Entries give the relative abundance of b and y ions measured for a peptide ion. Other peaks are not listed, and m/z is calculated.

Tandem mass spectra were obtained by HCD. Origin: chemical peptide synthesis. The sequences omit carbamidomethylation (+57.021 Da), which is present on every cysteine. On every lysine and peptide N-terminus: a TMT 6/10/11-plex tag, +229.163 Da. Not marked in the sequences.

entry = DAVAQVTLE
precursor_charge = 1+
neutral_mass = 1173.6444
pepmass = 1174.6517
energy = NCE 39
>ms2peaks
914.514; 40 [b7+]
813.467; 110 [b6+]
714.398; 609 [b5+]
586.340; 689 [b4+]
515.303; 849 [b3+]
416.234; 999 [b2+]
345.197; 619 [b1+]
261.145; 20 [y2+]

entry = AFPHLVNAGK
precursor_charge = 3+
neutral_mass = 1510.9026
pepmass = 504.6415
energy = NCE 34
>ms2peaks
830.530; 50 [y6+]
795.471; 20 [b5+]
717.446; 270 [y5+]
682.387; 180 [b4+]
618.377; 430 [y4+]
545.328; 150 [b3+]
540.314; 40 [b8++]
532.824; 10 [y8++]
504.795; 70 [b7++]
504.334; 170 [y3+]
448.276; 400 [b2+]
447.774; 70 [b6++]
433.297; 200 [y2+]
398.239; 300 [b5++]
376.276; 40 [y1+]
341.697; 999 [b4++]
301.207; 20 [b1+]

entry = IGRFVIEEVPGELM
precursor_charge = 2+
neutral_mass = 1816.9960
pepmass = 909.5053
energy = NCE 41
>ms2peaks
1272.751; 80 [b9+]
1173.683; 559 [b8+]
1044.640; 240 [b7+]
915.598; 40 [b6+]
802.514; 30 [b5+]
778.438; 70 [b12++]
713.916; 100 [b11++]
703.445; 40 [b4+]
685.406; 90 [b10++]
636.879; 210 [b9++]
587.345; 999 [b8++]
556.377; 60 [b3+]
546.259; 100 [y5+]
522.824; 430 [b7++]
343.254; 70 [b1+]
263.142; 150 [y2+]
150.058; 150 [y1+]

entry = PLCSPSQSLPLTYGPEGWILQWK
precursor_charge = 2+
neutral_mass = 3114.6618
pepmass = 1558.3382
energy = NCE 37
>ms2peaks
1442.799; 240 [y10+]
1409.766; 180 [b11+]
1385.778; 120 [y9+]
1199.629; 789 [b9+]
1159.682; 210 [y7+]
1102.661; 100 [y6+]
1086.545; 789 [b8+]
999.513; 430 [b7+]
916.582; 310 [y5+]
871.455; 190 [b6+]
803.498; 729 [y4+]
690.414; 789 [y3+]
687.370; 699 [b4+]
600.338; 729 [b3+]
562.355; 999 [y2+]
440.307; 609 [b2+]
376.276; 889 [y1+]

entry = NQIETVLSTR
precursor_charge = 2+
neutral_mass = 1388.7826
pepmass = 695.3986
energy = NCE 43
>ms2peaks
1114.631; 10 [b8+]
1046.584; 90 [y9+]
1027.599; 50 [b7+]
918.525; 110 [y8+]
914.514; 180 [b6+]
815.446; 529 [b5+]
805.441; 170 [y7+]
714.398; 509 [b4+]
676.399; 290 [y6+]
585.356; 390 [b3+]
575.351; 100 [y5+]
476.283; 160 [y4+]
472.272; 999 [b2+]
363.199; 200 [y3+]
344.213; 719 [b1+]
276.167; 170 [y2+]
175.119; 939 [y1+]